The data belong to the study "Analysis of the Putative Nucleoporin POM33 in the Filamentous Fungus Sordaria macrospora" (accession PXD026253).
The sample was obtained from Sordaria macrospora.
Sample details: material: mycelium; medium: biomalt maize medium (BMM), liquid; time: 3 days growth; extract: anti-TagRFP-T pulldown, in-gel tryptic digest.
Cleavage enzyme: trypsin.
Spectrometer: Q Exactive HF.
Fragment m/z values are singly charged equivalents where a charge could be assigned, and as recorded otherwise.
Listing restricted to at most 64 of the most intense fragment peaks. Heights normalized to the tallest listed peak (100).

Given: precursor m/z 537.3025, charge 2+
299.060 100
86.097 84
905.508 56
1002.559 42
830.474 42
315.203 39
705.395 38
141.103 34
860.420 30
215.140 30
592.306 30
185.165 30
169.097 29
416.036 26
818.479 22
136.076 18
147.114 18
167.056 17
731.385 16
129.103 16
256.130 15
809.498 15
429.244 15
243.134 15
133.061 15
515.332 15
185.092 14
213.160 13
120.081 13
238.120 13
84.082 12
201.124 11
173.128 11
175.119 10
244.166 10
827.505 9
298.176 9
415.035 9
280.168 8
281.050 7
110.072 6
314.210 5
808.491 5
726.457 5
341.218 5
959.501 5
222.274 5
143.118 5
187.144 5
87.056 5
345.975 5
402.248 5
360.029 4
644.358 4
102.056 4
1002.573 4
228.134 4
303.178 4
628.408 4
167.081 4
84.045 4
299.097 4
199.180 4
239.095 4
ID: APSLLYNPAK
Estimated confidence: firm
Elemental formula: C50H80N12O14
Share of listed intensity explained: 50%
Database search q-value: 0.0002
Stretches of unproven order: P8-A9
Fragment ions: 147.114 y1 | 315.203 y3 | 429.244 y4 | 592.306 y5 | 705.395 y6 | 818.479 y7 | 905.508 y8 | 1002.559 y9 | 169.097 b2 | 256.130 b3 | 129.103 y1-H2O | 201.124 y2-NH3 | 298.176 y3-NH3 | 238.120 b3-H2O | 141.103 a2 | 228.134 a3 | 167.081 internal PS-H2O | 185.092 internal PS | 314.210 internal SLL | 84.082 imm K-NH3 | 86.097 imm L/I | 87.056 imm N | 136.076 imm Y